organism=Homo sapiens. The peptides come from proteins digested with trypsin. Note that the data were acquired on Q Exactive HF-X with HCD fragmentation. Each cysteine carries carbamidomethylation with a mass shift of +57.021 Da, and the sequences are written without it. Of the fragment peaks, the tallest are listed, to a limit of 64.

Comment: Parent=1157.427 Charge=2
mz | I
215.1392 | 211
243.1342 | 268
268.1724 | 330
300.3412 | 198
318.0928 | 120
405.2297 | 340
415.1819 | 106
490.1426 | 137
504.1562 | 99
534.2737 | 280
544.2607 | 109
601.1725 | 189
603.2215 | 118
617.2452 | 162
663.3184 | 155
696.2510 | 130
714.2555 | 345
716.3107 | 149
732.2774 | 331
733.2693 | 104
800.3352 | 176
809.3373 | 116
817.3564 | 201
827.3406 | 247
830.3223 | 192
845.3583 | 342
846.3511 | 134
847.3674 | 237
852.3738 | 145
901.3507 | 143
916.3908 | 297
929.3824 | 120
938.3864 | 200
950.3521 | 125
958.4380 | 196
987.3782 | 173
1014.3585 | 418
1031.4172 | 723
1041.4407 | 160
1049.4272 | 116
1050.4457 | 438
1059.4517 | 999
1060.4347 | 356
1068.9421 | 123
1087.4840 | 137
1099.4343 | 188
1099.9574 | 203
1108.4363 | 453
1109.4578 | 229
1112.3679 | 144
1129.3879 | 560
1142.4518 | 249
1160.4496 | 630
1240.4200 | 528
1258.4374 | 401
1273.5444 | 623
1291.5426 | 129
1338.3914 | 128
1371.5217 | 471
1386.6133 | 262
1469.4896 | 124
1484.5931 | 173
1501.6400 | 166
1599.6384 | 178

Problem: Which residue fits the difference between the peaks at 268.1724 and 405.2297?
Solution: The distance between the peaks is 137.0573, which fits the residue mass of histidine (H), 137.0589.

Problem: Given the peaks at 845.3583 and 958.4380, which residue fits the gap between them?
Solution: Measured gap 113.0797 versus residue mass 113.0841: a match to leucine or isoleucine (L/I).

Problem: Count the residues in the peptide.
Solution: Its length is 19 residues.

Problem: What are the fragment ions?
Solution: 215.1392 = a2 | 243.1342 = b2 | 268.1724 = y2 | 318.0928 = internal-DSD | 405.2297 = y3 | 415.1819 = b4 | 534.2737 = y4 | 617.2452 = b6 | 663.3184 = y5 | 714.2555 = b7-H2O | 732.2774 = b7 | 817.3564 = a8 | 827.3406 = b8-H2O | 830.3223 = y6 | 845.3583 = b8 | 847.3674 = y7-H3PO4 | 901.3507 = y15-H3PO4²⁺ | 950.3521 = y15²⁺ | 958.4380 = b9 | 987.3782 = y17-H3PO4²⁺ | 1014.3585 = y8-H3PO4 | 1087.4840 = b10 | 1108.4363 = precursor-H3PO4²⁺ | 1129.3879 = y9-H3PO4 | 1258.4374 = y10-H3PO4 | 1338.3914 = y10-H2O | 1371.5217 = y11-H3PO4 | 1469.4896 = y11 | 1484.5931 = y12-H3PO4 | 1599.6384 = y13-H3PO4

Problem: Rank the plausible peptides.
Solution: {"LEGDSDDLLEDS(ph)DS(ph)EEHSR(+6)": "firm"}

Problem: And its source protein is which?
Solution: Dual E2 ubiquitin-conjugating enzyme/E3 ubiquitin-protein ligase BIRC6 (BIRC6, Q9NR09), residues 469 to 487.

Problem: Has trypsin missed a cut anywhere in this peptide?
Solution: Zero missed sites.

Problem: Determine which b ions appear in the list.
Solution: b2, b4, b6, b7, b8, b9 and b10.

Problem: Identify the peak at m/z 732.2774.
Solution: What appears at m/z 732.2774 is b7, namely the first 7 residues (LEGDSDD), charge 1+.